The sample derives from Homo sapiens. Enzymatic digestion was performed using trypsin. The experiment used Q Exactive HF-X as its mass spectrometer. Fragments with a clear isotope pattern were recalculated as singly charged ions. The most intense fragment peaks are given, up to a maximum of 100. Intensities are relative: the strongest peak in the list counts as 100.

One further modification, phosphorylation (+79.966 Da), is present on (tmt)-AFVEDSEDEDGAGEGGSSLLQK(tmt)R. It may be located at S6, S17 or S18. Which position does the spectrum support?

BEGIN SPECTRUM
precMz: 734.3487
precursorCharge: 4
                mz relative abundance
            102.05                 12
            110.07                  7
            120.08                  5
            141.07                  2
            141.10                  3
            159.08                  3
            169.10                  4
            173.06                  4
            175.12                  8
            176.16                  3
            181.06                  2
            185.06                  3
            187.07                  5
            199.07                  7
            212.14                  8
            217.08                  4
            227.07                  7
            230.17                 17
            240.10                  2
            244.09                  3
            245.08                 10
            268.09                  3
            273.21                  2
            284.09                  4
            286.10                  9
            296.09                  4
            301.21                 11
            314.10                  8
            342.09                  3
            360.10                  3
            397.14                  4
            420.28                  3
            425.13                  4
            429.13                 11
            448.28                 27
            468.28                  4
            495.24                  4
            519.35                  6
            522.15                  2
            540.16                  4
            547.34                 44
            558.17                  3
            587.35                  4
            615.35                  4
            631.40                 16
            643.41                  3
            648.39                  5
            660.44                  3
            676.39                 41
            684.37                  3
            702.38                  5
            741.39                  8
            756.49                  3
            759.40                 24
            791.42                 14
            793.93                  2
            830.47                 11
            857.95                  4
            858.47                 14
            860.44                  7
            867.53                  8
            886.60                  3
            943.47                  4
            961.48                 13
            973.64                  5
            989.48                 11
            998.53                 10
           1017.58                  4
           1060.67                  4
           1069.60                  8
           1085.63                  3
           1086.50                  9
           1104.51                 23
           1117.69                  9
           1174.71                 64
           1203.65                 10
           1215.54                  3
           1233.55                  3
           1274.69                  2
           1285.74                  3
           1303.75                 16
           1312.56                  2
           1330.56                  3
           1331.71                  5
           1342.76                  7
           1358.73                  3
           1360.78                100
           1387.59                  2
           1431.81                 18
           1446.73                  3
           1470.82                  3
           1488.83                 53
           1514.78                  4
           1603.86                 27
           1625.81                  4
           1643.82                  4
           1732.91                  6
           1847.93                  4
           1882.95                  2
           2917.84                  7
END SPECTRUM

The site is S6: (tmt)-AFVEDS(ph)EDEDGAGEGGSSLLQK(tmt)R. Judged by y9 at 1174.71, y11 at 1360.78 and y13 at 1488.83, the fit is to S6 and not to S17. S6 fits y9 at 1174.71, y11 at 1360.78 and y13 at 1488.83; the alternative, S18, fails to.

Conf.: 99%
Identified fragments: {"immonium E": 102.05, "immonium F": 120.08, "int(GE-CO)": 159.08, "int(DG)": 173.06, "y1": 175.12, "int(GE)": 187.07, "int(ED-CO)": 217.08, "int(ED-H2O)": 227.07, "tag ion": 230.17, "int(DGA)": 244.09, "int(ED)": 245.08, "a1": 273.21, "b1": 301.21, "int(DED-H2O)": 342.09, "int(DED)": 360.10, "a2": 420.28, "b2": 448.28, "a3": 519.35, "b3": 547.34, "y3-NH3": 643.41, "a4": 648.39, "y3": 660.44, "b4": 676.39, "y4-NH3": 756.49, "b5": 791.42, "y15-H2O^2": 857.95, "b6-H3PO4": 860.44, "y5": 886.60, "y6": 973.64, "b7-H3PO4": 989.48, "y7": 1060.67, "b8-H3PO4": 1104.51, "y8": 1117.69, "y9": 1174.71, "b9-H3PO4": 1233.55, "y10-H2O": 1285.74, "y10": 1303.75, "y11-H2O": 1342.76, "y11": 1360.78, "y12": 1431.81, "y13-H2O": 1470.82, "y13": 1488.83, "y14": 1603.86, "y15": 1732.91, "y16": 1847.93}